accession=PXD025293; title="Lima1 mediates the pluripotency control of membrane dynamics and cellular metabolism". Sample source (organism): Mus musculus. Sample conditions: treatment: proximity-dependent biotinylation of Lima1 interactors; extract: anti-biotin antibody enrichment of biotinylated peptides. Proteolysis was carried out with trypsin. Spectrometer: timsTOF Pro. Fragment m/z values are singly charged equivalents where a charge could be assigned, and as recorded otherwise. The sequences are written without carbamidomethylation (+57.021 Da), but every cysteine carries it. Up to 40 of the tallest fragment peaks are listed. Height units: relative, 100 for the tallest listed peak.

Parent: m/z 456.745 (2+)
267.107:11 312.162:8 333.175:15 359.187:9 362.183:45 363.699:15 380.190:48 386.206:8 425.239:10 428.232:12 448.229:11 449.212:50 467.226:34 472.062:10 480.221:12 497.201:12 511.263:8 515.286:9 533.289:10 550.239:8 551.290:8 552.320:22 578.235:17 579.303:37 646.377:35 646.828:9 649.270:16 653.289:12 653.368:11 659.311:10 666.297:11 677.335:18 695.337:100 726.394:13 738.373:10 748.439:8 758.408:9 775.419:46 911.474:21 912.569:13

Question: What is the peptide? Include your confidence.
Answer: HELSIDAK
Estimated probability: 99%
Lower-ranked matches: nothing close

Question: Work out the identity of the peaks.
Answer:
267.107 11 b2
312.162 8 ?
333.175 15 y3
359.187 9 ?
362.183 45 b3-H2O
363.699 15 ?
380.190 48 b3
386.206 8 ?
425.239 10 ?
428.232 12 ?
448.229 11 p-NH3^2+
449.212 50 b4-H2O
467.226 34 b4
472.062 10 ?
480.221 12 ?
497.201 12 ?
511.263 8 ?
515.286 9 y5-H2O
533.289 10 y5
550.239 8 ?
551.290 8 ?
552.320 22 ?
578.235 17 ?
579.303 37 ?
646.377 35 y6
646.828 9 ?
649.270 16 ?
653.289 12 ?
653.368 11 ?
659.311 10 ?
666.297 11 ?
677.335 18 b6-H2O
695.337 100 b6
726.394 13 ?
738.373 10 ?
748.439 8 ?
758.408 9 ?
775.419 46 y7
911.474 21 ?
912.569 13 ?

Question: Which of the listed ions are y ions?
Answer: y3, y5, y6 and y7.

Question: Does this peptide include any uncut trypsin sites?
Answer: None were missed.